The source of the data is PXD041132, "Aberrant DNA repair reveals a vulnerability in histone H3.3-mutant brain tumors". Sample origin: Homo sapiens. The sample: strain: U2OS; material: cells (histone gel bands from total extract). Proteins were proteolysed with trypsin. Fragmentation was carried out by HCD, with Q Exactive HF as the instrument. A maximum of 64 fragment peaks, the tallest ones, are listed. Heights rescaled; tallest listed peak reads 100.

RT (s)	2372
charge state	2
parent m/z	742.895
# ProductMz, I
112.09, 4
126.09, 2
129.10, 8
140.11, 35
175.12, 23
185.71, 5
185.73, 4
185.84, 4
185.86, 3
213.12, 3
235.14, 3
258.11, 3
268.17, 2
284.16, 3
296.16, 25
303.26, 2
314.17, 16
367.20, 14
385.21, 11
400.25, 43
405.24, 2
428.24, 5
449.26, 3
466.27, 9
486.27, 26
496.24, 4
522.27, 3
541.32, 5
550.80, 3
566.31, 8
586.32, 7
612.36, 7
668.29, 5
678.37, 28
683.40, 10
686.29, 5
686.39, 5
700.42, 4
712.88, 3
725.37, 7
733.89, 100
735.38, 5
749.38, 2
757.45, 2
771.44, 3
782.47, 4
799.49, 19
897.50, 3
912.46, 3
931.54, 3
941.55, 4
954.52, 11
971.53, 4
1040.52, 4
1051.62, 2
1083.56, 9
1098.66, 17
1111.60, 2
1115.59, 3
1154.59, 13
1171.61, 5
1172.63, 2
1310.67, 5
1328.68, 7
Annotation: 175.12 is y1 +R, 700.42 is y6, 799.49 is y7 +V, 400.25 is y7(2+), 971.53 is y9 +GD, 486.27 is y9(2+), 550.80 is y10(2+) +E, 1171.61 is y11 +A, 586.32 is y11(2+), 678.37 is y12(2+) +K[Propionyl], 314.17 is b2 +EK[Propionyl], 385.21 is b3 +A, 686.29 is b6 +EGD, 1040.52 is b10, 1310.67 is b12 +NR, 428.24 is y3-NH3, 541.32 is y4-NH3, 612.36 is y5-NH3, 683.40 is y6-NH3, 782.47 is y7-NH3, 897.50 is y8-NH3, 449.26 is y8-NH3(2+), 954.52 is y9-NH3, 1083.56 is y10-NH3, 296.16 is b2-H2O, 367.20 is b3-H2O, 496.24 is b4-H2O, 668.29 is b6-H2O, 733.89 is precursor-H2O(2+), 258.11 is int AEG, 112.09 is R-NH3 immonium
Candidate: EK[Propionyl]AEGDVAALNRR, 90%
PTMs: propionylation on K2
Molecular formula: C61H105N21O22
Theoretical neutral mass: 1483.7743 Da
Protein match: Tropomyosin alpha-4 chain (TPM4, P67936)
Location: 43-55
Precursor neutral mass: 1483.775 Da
Order not fixed by the main ion series: G5-D6, A8-L10, N11-R12